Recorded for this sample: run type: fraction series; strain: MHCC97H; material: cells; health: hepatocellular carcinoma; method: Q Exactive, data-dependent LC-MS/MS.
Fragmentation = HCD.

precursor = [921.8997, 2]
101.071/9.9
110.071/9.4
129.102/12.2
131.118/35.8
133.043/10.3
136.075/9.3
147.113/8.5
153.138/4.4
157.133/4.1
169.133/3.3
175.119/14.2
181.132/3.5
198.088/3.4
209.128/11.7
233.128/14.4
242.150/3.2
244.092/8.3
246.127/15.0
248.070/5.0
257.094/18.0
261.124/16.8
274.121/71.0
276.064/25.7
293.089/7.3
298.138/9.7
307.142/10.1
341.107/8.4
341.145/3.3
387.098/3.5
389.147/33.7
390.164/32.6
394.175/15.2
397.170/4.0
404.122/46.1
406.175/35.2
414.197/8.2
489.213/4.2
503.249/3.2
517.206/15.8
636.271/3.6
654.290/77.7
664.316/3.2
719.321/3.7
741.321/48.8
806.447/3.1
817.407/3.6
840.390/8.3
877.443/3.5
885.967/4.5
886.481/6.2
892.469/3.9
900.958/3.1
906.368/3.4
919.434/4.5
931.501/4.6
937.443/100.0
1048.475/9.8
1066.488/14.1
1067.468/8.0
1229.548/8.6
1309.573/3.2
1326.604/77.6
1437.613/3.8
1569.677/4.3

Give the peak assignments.
y1 at 147.113 | y2 at 307.142 | y3 at 394.175 | y5 at 654.290 | y6 at 741.321 | y7 at 840.390 | y8 at 937.443 | y9 at 1066.488 | y10 at 1229.548 | y11 at 1326.604 | y13 at 1569.677 | b2 at 274.121 | b3 at 389.147 | b4 at 517.206 | b7 at 906.368 | y1-H2O at 129.102 | y8-H2O at 919.434 | y9-H2O at 1048.475 | y11-NH3 at 1309.573 | y12-NH3^2 at 719.321 | a2 at 246.127 | a4 at 489.213 | int(PY-CO) at 233.128 | int(DQ) at 244.092 | int(SC(cam)) at 248.070 | int(PY) at 261.124 | int(C(cam)D) at 276.064 | int(DQP) at 341.145 | int(PYE) at 390.164 | int(C(cam)DQ) at 404.122 | immonium Q at 101.071 | immonium C(cam) at 133.043 | immonium Y at 136.075

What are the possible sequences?
IC(cam)DQPYEPVSPYSC(cam)K (99%)

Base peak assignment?
m/z: 937.443 | Ion: y8 | Description: the last 8 residues (PVSPYSCK), charge 1+

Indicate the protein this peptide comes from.
Bifunctional glutamate/proline--tRNA ligase (EPRS1, P07814), residues 679 to 693.

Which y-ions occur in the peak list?
y1, y2, y3, y5, y6, y7, y8, y9, y10, y11 and y13.

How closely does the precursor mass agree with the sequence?
The m/z calculates to 921.9055, so the error is -6.3 ppm.